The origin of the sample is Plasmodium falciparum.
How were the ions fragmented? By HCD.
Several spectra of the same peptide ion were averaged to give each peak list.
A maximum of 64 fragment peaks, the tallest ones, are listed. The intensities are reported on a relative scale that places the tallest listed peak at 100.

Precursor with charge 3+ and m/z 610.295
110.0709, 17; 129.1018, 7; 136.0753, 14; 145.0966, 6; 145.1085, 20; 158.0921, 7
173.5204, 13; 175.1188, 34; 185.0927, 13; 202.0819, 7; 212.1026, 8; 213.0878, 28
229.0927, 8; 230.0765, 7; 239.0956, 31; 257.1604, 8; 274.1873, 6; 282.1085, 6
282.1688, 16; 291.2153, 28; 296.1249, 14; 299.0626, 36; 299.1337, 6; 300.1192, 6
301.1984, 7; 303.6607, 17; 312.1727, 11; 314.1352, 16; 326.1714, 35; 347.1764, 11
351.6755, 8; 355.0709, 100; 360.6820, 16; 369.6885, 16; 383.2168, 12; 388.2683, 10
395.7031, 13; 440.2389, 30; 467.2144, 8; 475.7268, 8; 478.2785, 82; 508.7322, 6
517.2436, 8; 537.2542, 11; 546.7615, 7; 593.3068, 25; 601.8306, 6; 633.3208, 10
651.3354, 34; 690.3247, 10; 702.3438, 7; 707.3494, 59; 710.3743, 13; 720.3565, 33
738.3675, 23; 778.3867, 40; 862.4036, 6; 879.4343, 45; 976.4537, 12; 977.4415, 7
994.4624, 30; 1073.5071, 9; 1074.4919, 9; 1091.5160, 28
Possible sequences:
#1 [iTRAQ4plex]-HTGPNSPDTANDGFVR (99%)
PTMs: an iTRAQ 4-plex tag on the N-terminus; Theoretical neutral mass: 1827.8622 Da; Bonds covered: 13 of 15; Order not shown by the fragments: P4-N5, G13-F14
Peak assignments: 110.0709 = immonium H; 145.1085 = whole tag; 158.0921 = y(1)-NH3; 175.1188 = y(1); 185.0927 = internal SP; 202.0819 = internal NS; 212.1026 = internal PN; 213.0878 = internal PD; 230.0765 = internal ND; 257.1604 = y(2)-NH3; 274.1873 = y(2); 282.1085 = internal SPD-H2O; 282.1688 = b(1); 296.1249 = internal PDT-H2O; 299.1337 = internal PNS; 300.1192 = internal SPD; 314.1352 = internal PDT; 326.1714 = b(5)++; 360.6820 = b(6)-H2O++; 369.6885 = b(6)++; 383.2168 = b(2); 440.2389 = b(3); 467.2144 = b(8)-NH3++; 475.7268 = b(8)++; 478.2785 = y(4); 517.2436 = b(9)-H2O++; 537.2542 = y(10)-H2O++; 593.3068 = y(5); 633.3208 = b(5)-H2O; 651.3354 = b(5); 690.3247 = y(6)-NH3; 707.3494 = y(6); 710.3743 = a(6); 720.3565 = b(6)-H2O; 738.3675 = b(6); 778.3867 = y(7); 862.4036 = y(8)-NH3; 879.4343 = y(8); 976.4537 = y(9)-H2O; 977.4415 = y(9)-NH3; 994.4624 = y(9); 1073.5071 = y(10)-H2O; 1074.4919 = y(10)-NH3; 1091.5160 = y(10)